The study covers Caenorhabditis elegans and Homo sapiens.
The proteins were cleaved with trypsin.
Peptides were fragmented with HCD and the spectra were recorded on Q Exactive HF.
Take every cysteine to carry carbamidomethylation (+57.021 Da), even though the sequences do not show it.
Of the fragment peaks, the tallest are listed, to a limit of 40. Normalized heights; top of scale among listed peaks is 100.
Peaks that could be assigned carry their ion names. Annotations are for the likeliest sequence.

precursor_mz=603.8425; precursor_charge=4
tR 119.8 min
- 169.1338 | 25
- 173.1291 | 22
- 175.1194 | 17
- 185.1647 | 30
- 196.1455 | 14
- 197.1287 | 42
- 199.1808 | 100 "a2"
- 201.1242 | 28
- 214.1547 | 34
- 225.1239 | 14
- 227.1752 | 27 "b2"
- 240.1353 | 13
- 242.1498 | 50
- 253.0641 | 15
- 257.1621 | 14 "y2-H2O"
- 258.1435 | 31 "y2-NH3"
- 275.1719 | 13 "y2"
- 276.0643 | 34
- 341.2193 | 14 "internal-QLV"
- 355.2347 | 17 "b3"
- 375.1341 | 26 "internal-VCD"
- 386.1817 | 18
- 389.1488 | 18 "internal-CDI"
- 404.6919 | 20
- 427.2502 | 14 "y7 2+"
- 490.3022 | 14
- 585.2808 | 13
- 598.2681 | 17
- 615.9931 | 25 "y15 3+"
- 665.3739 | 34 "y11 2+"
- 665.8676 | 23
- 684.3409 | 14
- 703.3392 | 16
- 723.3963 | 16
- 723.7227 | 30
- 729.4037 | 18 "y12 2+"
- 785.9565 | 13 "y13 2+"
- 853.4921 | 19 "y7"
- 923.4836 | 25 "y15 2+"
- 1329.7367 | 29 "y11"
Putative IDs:
1. LLQLVCDIKPELHHNLTLQK (prob. 0.90)
Elemental formula: C108H182N30O30S
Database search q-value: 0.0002
Organism: Caenorhabditis elegans
Observed mass: 2411.341 Da
Stretches of unproven order: L4-V5, C6-D7, P10-H13, H14-L18, Q19-K20